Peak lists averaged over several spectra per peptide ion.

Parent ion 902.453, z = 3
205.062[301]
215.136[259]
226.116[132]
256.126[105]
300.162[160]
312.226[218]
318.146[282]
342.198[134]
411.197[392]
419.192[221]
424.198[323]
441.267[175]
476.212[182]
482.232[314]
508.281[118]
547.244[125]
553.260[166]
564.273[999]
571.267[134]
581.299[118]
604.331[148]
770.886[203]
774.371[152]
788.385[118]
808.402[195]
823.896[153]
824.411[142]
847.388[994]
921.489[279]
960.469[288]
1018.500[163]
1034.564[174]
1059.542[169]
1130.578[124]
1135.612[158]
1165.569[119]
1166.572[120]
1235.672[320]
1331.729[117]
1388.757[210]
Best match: VIVEYLDDAFPGAGQAVLPADPYER
Conf.: 0.90
Other contenders: none
Modified residues: none
Monoisotopic mass: 2704.3384 Da
Share of listed intensity explained: 56%
Cleavages seen: 10 of 24
Fragment matches:
y4 564.273
y7 +PAD 847.388
y7^2 424.198
y8 +L 960.469
y9 +V 1059.542
y10 +A 1130.578
y15^2 770.886
b3 +VIV 312.226
b4 +E 441.267
b5 +Y 604.331
b9 1018.500
b10 +F 1165.569
y4-NH3 547.244
int PGA 226.116
int IVE 342.198
int PGAGQ 411.197
int PGAGQA 482.232
b10 13C 1166.572

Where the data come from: The sample material stems from Zea mays. The fragments were produced by CID.